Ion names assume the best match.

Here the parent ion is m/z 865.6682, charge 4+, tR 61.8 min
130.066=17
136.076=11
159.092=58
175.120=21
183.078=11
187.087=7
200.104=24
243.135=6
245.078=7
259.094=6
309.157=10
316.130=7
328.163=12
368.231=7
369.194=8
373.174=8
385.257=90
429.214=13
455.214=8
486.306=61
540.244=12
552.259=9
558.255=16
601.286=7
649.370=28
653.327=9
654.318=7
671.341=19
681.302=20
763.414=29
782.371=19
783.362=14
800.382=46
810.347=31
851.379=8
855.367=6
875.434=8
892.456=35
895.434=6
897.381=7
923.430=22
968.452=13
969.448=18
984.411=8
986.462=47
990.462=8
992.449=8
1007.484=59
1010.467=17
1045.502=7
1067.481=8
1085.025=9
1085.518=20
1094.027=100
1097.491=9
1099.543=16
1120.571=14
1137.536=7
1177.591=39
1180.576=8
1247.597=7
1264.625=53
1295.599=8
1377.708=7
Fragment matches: 175.12 (y1 +R); 385.26 (y3 +PI); 486.31 (y4 +T); 649.37 (y5 +Y); 763.41 (y6 +N); 892.46 (y7 +E); 1007.48 (y8 +D); 1120.57 (y9 +L); 1177.59 (y10 +G); 1264.63 (y11 +S); 1377.71 (y12 +I); 1045.50 (y18++); 1094.03 (y19++ +P); 1137.54 (y20++ +S); 200.10 (b2 +AQ); 328.16 (b3 +Q); 429.21 (b4 +T); 558.26 (b5 +E); 671.34 (b6 +L); 800.38 (b7 +E); 986.46 (b8 +W); 1099.54 (b9 +I); 368.23 (y3-NH3); 875.43 (y7-NH3); 990.46 (y8-NH3); 1247.60 (y11-NH3); 1085.03 (y19-H2O++); 1085.52 (y19-NH3++); 183.08 (b2-NH3); 540.24 (b5-H2O); 653.33 (b6-H2O); 654.32 (b6-NH3); 782.37 (b7-H2O); 783.36 (b7-NH3); 968.45 (b8-H2O); 243.14 (internal EL); 245.08 (internal DE); 259.09 (internal EE); 309.16 (internal PPN); 316.13 (internal EW); 373.17 (internal SGLD); 552.26 (internal PPNGW); 681.30 (internal PPNGWE); 136.08 (imm. Y); 159.09 (imm. W)
Best hit: AQQTELEWISSPPNGWEEISGLDENYTPIR, 0.99
Cleavages seen: 22 of 29
Protein match: Ephrin type-A receptor 7 (EPHA7, Q15375)
Order not shown by the fragments: A1-Q2, P13-E18, P28-I29

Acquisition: organism=Homo sapiens. Enzymatic digestion was performed using trypsin. Fragmentation was done with HCD.